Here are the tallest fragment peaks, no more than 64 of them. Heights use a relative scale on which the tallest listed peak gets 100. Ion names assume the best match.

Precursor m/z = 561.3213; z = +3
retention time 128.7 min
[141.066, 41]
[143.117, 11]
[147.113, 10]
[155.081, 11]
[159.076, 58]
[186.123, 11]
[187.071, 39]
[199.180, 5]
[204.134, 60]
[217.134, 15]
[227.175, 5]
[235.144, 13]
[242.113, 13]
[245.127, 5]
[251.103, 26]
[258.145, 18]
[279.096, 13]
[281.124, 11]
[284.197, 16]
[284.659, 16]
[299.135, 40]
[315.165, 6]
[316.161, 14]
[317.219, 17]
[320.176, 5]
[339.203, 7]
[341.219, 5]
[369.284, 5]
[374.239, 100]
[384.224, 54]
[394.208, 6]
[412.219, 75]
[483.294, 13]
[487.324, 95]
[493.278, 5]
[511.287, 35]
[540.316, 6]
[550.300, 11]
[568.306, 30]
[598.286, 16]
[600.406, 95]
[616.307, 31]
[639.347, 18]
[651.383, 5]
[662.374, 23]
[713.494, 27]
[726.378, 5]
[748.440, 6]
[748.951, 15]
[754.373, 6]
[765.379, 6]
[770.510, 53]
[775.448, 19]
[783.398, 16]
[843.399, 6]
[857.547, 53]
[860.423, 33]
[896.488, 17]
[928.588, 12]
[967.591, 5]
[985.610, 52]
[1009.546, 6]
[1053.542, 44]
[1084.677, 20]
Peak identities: 147.113 y1 | 155.081 PG internal | 159.076 a2 | 186.123 y2-18 | 187.071 b2 | 199.180 LL-28 internal | 204.134 y2 | 227.175 LL internal | 242.113 PGS internal | 258.145 SGI internal | 284.197 GLL internal | 299.135 PGSG internal | 315.165 GSGI internal | 317.219 y3 | 341.219 IVGA internal | 374.239 y4 | 412.219 PGSGI internal | 487.324 y5 | 511.287 PGSGIV internal | 598.286 b7 | 600.406 y6 | 713.494 y7 | 726.378 a9 | 748.440 y17(2+) | 754.373 b9 | 770.510 y8 | 857.547 y9 | 928.588 y10 | 967.591 y11-18 | 985.610 y11 | 1084.677 y12
Top hit: GEPGSGIVGASGLLLGLGK (very strong)
Elemental formula: C74H128N20O24
Precursor error: +0.6 ppm
Intensity explained: 64%
Backbone bonds with an ion: 13 of 18
Precursor neutral mass: 1680.942 Da

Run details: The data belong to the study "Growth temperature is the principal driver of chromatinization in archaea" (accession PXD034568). Sample details: organism: Methanomassiliicoccus luminyensis; strain: DSM 25720; material: cells; extract: whole cell extract; time: 10 days growth. Proteolysis was carried out with trypsin. Peptides were fragmented with HCD and the spectra were recorded on Q Exactive.